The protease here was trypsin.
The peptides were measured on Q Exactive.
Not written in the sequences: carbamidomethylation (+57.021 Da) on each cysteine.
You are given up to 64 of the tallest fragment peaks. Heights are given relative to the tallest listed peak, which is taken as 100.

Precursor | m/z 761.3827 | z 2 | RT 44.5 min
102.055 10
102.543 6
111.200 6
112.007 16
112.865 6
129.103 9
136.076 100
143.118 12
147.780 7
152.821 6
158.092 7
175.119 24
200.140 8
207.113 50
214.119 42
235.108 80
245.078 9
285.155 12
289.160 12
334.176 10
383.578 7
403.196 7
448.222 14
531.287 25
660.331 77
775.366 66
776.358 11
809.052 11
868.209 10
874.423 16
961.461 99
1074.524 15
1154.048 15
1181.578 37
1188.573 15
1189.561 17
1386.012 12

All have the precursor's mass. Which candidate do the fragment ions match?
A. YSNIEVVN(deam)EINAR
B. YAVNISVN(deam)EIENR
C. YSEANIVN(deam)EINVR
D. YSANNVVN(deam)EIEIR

YAVNISVN(deam)EIENR, option B. Matching the b and y ions to the spectrum gives 1 for A, 12 for B, 1 for C and 1 for D.

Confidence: almost certain
Fragment annotation:
immonium E	102.055
immonium Y	136.076
y1-NH3	158.092
y1	175.119
a2	207.113
int. VN	214.119
b2	235.108
int. N(deam)E	245.078
int. AVN	285.155
y2	289.160
b3	334.176
b4	448.222
y4	531.287
y5	660.331
y6	775.366
y7	874.423
y8	961.461
y9	1074.524
y10	1188.573